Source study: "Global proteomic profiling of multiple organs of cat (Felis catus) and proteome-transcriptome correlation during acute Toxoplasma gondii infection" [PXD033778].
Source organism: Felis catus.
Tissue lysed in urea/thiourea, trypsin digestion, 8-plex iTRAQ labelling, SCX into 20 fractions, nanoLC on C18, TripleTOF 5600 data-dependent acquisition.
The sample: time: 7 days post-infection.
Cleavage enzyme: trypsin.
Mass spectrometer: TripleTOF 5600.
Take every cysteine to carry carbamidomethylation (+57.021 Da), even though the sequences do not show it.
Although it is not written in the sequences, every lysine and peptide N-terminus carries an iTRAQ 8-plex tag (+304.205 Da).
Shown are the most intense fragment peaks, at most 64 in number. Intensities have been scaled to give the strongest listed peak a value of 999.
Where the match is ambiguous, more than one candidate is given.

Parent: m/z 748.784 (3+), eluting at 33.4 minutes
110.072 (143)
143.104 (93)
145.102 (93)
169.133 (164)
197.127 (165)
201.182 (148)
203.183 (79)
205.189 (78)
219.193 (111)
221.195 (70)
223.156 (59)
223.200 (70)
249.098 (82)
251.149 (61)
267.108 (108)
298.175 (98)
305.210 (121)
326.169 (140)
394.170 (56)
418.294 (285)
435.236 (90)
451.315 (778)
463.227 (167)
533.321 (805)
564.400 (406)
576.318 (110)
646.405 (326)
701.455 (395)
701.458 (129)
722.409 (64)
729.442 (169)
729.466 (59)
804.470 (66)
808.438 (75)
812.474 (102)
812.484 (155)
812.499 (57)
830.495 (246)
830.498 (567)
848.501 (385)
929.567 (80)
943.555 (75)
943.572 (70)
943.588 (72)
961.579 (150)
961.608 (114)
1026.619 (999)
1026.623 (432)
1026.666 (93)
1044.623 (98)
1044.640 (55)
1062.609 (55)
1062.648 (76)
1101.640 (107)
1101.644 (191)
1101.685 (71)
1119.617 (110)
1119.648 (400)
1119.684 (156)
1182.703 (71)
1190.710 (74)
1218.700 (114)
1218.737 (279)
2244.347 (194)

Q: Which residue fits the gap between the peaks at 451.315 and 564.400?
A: The distance between the peaks is 113.085, which fits the residue mass of leucine or isoleucine (L/I), 113.084.

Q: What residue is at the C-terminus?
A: That is lysine (K).

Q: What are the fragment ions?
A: {"y1 +K": 451.32, "y2 +I": 564.40, "y3 +H": 701.46, "y4 +E": 830.50, "y5 +V": 929.57, "y6 +P": 1026.62, "y8 +GV": 1182.70, "b1 +L": 418.29, "b2 +D": 533.32, "b3 +I": 646.41, "b5 +TT": 848.50, "b6 +L": 961.58, "b7 +T": 1062.65, "b8 +G": 1119.65, "b9 +V": 1218.74, "y4-H2O": 812.50, "b4-H2O": 729.44, "b5-H2O": 830.50, "b6-H2O": 943.57, "b7-H2O": 1044.62, "b8-H2O": 1101.64, "p": 2244.35, "int(VP-CO)": 169.13, "int(VP)": 197.13, "int(HI-CO)": 223.16, "int(EH-H2O)": 249.10, "int(HI)": 251.15, "int(EH)": 267.11, "int(PVE)": 326.17, "int(PVEH)": 463.23, "imm. H": 110.07, "tag ion": 305.21}

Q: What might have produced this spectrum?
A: LDITTLTGVPVEHIK
Est. probability: 0.99
Next best: n/a